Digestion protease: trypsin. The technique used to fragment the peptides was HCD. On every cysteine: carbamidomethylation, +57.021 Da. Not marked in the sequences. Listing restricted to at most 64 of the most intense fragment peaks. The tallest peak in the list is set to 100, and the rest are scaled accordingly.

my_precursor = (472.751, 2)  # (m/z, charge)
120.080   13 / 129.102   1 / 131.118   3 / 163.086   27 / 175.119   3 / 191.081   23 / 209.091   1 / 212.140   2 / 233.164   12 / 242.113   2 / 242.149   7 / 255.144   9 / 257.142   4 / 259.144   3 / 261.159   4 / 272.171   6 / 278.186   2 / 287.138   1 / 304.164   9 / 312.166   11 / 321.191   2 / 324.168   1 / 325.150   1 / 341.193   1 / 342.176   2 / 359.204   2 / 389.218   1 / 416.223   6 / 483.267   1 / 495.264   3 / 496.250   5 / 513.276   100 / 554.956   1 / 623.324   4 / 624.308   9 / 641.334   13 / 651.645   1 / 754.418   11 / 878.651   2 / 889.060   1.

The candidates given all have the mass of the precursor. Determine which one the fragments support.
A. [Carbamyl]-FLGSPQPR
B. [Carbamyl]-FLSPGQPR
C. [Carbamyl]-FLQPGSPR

C

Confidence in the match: confident
Assigned peaks:
* 175.119 = y1 +R
* 272.171 = y2 +P
* 359.204 = y3 +S
* 416.223 = y4 +G
* 513.276 = y5 +P
* 257.142 = y5^2
* 641.334 = y6 +Q
* 754.418 = y7 +L
* 191.081 = b1 +[Carbamyl]-F
* 304.164 = b2 +L
* 255.144 = y2-NH3
* 341.193 = y3-H2O
* 342.176 = y3-NH3
* 495.264 = y5-H2O
* 496.250 = y5-NH3
* 623.324 = y6-H2O
* 624.308 = y6-NH3
* 312.166 = y6-H2O^2
* 163.086 = a1
* 242.113 = PGS internal
* 242.149 = LQ internal
* 120.080 = imm(F)